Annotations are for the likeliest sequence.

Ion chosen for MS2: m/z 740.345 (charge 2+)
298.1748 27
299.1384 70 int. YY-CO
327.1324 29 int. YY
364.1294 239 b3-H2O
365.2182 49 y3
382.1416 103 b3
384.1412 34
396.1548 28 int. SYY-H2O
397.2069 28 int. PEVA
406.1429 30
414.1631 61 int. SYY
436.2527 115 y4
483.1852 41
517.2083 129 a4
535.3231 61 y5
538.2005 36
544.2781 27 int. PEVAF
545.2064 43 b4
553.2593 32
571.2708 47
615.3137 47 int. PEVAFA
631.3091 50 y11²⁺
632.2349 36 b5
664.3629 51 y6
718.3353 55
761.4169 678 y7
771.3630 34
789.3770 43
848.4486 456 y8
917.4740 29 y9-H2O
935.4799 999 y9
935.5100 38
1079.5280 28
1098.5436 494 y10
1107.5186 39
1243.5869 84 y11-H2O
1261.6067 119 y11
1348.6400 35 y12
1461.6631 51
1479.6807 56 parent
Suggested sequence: MSYYSSPEVAFAK, 99%
Calculated monoisotopic mass: 1478.6752 Da
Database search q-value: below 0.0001

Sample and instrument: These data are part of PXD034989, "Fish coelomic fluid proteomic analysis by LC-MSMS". Enzyme used for proteolysis: trypsin. These spectra were measured on timsTOF Pro.